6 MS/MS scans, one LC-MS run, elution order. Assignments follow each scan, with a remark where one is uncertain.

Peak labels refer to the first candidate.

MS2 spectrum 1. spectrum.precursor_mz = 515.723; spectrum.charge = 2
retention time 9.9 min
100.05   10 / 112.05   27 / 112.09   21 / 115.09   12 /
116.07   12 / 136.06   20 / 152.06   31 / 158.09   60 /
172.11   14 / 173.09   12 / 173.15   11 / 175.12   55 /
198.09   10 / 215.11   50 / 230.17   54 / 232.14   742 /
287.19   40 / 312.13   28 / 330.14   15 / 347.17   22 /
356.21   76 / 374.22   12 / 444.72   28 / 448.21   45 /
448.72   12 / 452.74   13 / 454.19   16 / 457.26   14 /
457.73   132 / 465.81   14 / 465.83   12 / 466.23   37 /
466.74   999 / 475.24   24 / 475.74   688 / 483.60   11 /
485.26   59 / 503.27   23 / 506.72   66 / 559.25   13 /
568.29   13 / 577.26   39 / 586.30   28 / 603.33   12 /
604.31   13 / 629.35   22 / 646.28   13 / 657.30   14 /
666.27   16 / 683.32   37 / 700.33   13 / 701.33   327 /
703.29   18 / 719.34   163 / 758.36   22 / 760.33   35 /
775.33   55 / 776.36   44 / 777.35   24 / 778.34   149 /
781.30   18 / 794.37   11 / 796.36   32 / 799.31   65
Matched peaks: 175.12 (y1 +R); 232.14 (y2 +G); 347.17 (y3 +D); 448.21 (y4 +T); 577.26 (y5 +E); 287.19 (b1 +(tmt)-G); 454.19 (b2 +S(ph)); 799.31 (b5 +ETD); 158.09 (y1-NH3); 215.11 (y2-NH3); 330.14 (y3-NH3); 559.25 (y5-H2O); 646.28 (y6-H3PO4); 356.21 (b2-H3PO4); 485.26 (b3-H3PO4); 586.30 (b4-H3PO4); 666.27 (b4-H2O); 701.33 (b5-H3PO4); 781.30 (b5-H2O); 758.36 (b6-H3PO4); 466.74 (prec-H3PO4^2); 506.72 (prec-H2O^2); 112.09 (immonium R-NH3); 230.17 (cleaved tag)
Ranking:
1) (tmt)-GS(ph)ETDGR | near certain
Modifications: a TMT 6/10/11-plex tag on the N-terminus and phosphorylation on S2; Calculated mass: 1029.4331 Da; Explained intensity: 61%; Taxon: Homo sapiens; Observed mass: 1029.431 Da

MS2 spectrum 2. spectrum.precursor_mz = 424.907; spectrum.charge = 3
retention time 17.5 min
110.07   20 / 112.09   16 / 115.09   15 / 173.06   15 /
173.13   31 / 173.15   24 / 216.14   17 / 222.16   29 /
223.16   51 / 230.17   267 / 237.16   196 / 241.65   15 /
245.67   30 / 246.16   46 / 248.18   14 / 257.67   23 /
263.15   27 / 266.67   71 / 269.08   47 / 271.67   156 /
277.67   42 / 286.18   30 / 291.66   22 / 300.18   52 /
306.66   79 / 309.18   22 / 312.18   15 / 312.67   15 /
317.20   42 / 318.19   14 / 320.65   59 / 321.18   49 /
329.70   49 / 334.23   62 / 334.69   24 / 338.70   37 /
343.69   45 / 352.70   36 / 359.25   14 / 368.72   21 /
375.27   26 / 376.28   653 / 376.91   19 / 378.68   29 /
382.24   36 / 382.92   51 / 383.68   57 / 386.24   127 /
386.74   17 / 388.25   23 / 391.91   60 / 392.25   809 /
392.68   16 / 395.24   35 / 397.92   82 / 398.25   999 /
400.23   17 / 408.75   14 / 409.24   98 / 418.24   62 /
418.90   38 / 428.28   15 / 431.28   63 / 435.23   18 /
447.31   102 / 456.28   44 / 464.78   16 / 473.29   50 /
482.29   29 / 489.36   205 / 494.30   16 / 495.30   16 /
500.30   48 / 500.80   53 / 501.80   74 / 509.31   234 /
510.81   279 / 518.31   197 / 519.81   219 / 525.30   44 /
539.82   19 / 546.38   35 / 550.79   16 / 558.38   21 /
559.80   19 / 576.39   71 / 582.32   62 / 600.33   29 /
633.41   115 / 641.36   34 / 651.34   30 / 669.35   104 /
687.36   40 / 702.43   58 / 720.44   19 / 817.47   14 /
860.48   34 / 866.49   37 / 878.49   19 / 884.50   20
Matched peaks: 376.28 (y1 +K(tmt)); 489.36 (y2 +I); 576.39 (y3 +S); 633.41 (y4 +G); 317.20 (b1 +(tmt)-S); 237.16 (b2^2 +R); 320.65 (b3^2 +S(ph)); 392.68 (b5^2 +GS); 359.25 (y1-NH3); 558.38 (y3-H2O); 702.43 (y5-H3PO4); 456.28 (b2-NH3); 271.67 (b3-H3PO4^2); 300.18 (b4-H3PO4^2); 343.69 (b5-H3PO4^2); 383.68 (b5-H2O^2); 400.23 (b6-H3PO4^2); 392.25 (prec-H3PO4^3); 418.90 (prec-H2O^3); 112.09 (immonium R-NH3); 230.17 (cleaved tag)
Ranking:
1) (tmt)-SRS(ph)GSIK(tmt) | near certain
Modifications: a TMT 6/10/11-plex tag on the N-terminus, phosphorylation on S3 and a TMT 6/10/11-plex tag on K7; Calculated mass: 1271.7004 Da; Explained intensity: 39%; Taxon: Homo sapiens; Observed mass: 1271.699 Da

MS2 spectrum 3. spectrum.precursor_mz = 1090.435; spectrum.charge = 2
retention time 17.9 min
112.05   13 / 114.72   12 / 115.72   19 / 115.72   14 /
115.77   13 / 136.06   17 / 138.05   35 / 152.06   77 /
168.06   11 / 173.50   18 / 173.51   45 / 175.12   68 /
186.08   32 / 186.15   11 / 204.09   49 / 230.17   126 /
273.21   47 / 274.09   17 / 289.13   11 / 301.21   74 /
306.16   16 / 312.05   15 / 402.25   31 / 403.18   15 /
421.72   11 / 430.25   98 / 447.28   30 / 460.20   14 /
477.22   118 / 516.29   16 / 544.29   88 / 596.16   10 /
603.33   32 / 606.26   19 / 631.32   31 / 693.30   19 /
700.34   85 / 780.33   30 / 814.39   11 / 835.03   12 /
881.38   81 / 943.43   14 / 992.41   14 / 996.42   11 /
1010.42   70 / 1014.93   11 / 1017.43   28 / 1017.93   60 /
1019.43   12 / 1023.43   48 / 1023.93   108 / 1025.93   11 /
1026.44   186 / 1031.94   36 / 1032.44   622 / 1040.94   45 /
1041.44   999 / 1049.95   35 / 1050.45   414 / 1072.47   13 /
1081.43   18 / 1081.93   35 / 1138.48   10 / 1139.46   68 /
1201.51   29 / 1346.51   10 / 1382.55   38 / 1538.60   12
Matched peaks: 175.12 (y1 +R); 306.16 (y2 +M); 477.22 (y4 +GN); 606.26 (y5 +E); 693.30 (y6 +S); 780.33 (y7 +S); 881.38 (y8 +T); 1010.42 (y9 +E); 1139.46 (y10 +E); 1382.55 (y12 +NE); 301.21 (b1 +(tmt)-A); 430.25 (b2 +E); 544.29 (b3 +N); 631.32 (b4 +S); 289.13 (y2-NH3); 403.18 (y3-NH3); 460.20 (y4-NH3); 992.41 (y9-H2O); 1538.60 (y14-H3PO4); 700.34 (b5-H3PO4); 814.39 (b6-H3PO4); 943.43 (b7-H3PO4); 1072.47 (b8-H3PO4); 1201.51 (b9-H3PO4); 273.21 (a1); 402.25 (a2); 516.29 (a3); 603.33 (a4); 1041.44 (prec-H3PO4^2); 1081.43 (prec-H2O^2); 1081.93 (prec-NH3^2); 230.17 (cleaved tag)
Ranking:
1) (tmt)-AENSS(ph)NEEETSSEGNMR | very likely
Modifications: a TMT 6/10/11-plex tag on the N-terminus and phosphorylation on S5; Calculated mass: 2178.8575 Da; Explained intensity: 53%; Taxon: Homo sapiens; Observed mass: 2178.855 Da

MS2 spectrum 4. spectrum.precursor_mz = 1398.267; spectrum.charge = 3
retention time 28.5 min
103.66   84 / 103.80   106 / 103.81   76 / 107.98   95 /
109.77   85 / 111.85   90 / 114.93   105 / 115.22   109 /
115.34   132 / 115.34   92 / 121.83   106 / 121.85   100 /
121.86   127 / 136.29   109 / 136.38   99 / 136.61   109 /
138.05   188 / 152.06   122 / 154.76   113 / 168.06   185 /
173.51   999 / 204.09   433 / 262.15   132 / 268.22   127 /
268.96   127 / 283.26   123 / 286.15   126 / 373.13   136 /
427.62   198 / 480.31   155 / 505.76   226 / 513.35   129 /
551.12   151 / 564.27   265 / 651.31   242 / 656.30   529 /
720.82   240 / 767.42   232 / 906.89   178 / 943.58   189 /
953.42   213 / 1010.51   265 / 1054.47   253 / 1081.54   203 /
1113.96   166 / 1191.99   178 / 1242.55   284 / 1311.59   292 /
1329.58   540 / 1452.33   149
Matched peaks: 262.15 (y2 +SR); 564.27 (y6); 651.31 (y7 +S); 953.42 (y10 +SSQ); 1054.47 (y11 +T); 1242.55 (y13 +ST); 1329.58 (y14 +S); 480.31 (b2 +(tmt)-LH); 767.42 (b5 +SAE); 1010.51 (b7 +QD); 505.76 (b7^2); 1081.54 (b8 +A); 1311.59 (b10 +DD); 656.30 (b10^2); 720.82 (b11^2 +E); 906.89 (b15^2); 1113.96 (b19-H2O^2); 373.13 (internal EQD)
Ranking:
1) (tmt)-LHSAEQDADDEAADDTDDTSSVTSSASSTTSSQSGSGTSR | very likely
Modifications: a TMT 6/10/11-plex tag on the N-terminus; Calculated mass: 4191.7758 Da; Explained intensity: 47%; Taxon: Homo sapiens; Observed mass: 4191.779 Da

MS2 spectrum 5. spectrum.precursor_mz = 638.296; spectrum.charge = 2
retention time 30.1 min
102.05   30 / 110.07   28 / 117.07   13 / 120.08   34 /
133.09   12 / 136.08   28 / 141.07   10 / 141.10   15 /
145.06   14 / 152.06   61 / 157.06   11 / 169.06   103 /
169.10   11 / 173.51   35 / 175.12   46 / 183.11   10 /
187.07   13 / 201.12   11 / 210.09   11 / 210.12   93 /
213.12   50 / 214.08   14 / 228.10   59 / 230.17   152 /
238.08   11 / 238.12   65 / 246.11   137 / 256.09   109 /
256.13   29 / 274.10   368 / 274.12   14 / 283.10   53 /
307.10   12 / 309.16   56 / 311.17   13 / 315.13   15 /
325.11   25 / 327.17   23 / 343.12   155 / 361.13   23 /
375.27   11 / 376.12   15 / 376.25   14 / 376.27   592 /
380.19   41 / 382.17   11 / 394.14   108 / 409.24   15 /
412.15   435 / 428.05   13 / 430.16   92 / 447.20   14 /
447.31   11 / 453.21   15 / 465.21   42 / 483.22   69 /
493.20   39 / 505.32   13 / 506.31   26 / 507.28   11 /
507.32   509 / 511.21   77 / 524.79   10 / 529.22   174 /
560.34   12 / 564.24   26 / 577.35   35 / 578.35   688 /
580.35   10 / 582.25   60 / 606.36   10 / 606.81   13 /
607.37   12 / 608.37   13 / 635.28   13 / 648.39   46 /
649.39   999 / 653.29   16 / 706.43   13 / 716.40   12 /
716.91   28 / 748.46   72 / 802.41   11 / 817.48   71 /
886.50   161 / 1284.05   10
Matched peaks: 376.27 (y1 +K(tmt)); 507.32 (y2 +M); 578.35 (y3 +A); 649.39 (y4 +A); 748.46 (y5 +V); 187.07 (b2 +(ac)-SG); 274.10 (b3 +S); 361.13 (b4 +S); 560.34 (y3-H2O); 817.48 (y6-H3PO4); 409.24 (y6-H3PO4^2); 524.79 (y9-H3PO4^2); 169.06 (b2-H2O); 256.09 (b3-H2O); 343.12 (b4-H2O); 430.16 (b5-H3PO4); 529.22 (b6-H3PO4); 102.05 (a1); 246.11 (a3); 117.07 (internal GS-CO); 145.06 (internal GS); 274.12 (internal AAM); 230.17 (cleaved tag)
Ranking:
1) (ac)-SGSSS(ph)VAAMK(tmt) | near certain
Modifications: acetylation on the N-terminus, phosphorylation on S5 and a TMT 6/10/11-plex tag on K10; Calculated mass: 1274.5781 Da; Explained intensity: 66%; Taxon: Homo sapiens; Observed mass: 1274.577 Da

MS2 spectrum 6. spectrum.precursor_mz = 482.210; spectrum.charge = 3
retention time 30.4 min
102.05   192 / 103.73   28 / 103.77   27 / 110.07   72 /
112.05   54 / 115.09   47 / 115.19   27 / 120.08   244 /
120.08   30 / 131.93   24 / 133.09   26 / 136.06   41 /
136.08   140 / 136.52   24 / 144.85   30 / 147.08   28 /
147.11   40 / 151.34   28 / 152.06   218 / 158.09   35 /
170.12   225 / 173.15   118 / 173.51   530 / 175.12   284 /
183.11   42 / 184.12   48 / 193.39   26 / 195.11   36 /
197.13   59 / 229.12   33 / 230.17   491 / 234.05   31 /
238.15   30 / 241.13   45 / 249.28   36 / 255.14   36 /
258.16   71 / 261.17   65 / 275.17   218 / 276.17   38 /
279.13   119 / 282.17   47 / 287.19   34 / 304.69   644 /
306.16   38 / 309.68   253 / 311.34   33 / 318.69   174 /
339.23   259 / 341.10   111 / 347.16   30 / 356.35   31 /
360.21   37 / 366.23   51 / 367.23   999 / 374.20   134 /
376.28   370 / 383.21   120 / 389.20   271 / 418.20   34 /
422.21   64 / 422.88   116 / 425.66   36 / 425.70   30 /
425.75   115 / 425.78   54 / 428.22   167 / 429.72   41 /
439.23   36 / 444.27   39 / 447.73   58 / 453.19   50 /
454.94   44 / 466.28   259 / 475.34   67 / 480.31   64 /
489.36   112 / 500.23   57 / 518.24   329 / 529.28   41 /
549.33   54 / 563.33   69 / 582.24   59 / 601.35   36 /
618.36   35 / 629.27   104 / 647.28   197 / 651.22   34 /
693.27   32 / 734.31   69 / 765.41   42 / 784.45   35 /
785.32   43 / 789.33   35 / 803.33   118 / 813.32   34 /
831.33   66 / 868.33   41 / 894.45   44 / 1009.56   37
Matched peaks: 175.12 (y1 +R); 306.16 (y2 +M); 453.19 (y3 +M(ox)); 582.24 (y4 +E); 367.23 (b1 +(tmt)-H); 184.12 (b1^2); 480.31 (b2 +L); 158.09 (y1-NH3); 389.20 (y3-CH4SO); 518.24 (y4-CH4SO); 647.28 (y5-CH4SO); 693.27 (y5-H2O); 734.31 (y6-CH4SO); 549.33 (b3-H3PO4); 275.17 (b3-H3PO4^2); 318.69 (b4-H3PO4^2); 765.41 (b5-H3PO4); 383.21 (b5-H3PO4^2); 894.45 (b6-H3PO4); 447.73 (b6-H3PO4^2); 339.23 (a1); 102.05 (immonium E); 110.07 (immonium H); 230.17 (cleaved tag)
Ranking:
1) (tmt)-HLS(ph)SEEM(ox)MR | likely
2) (tmt)-HLS(ph)SEEMM(ox)R | long shot
3) (tmt)-HLSS(ph)EEM(ox)MR | long shot
The fragments leave the site open.
Observed mass: 1443.608 Da

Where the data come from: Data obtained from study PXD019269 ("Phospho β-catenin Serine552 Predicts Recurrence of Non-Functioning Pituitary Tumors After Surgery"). The sample under study is from Homo sapiens. Conditions of this sample: material: pituitary tumour tissue; clinical group: non-functioning pituitary tumour; extract: TiO2 phosphopeptide enrichment; tmt channels: non-invasive/non-recurrent (126), invasive (127, 129), recurrent (130); fraction: bRPLC fraction 5. Digestion of the proteins employed trypsin. MS/MS on LTQ Orbitrap, fragmentation by HCD.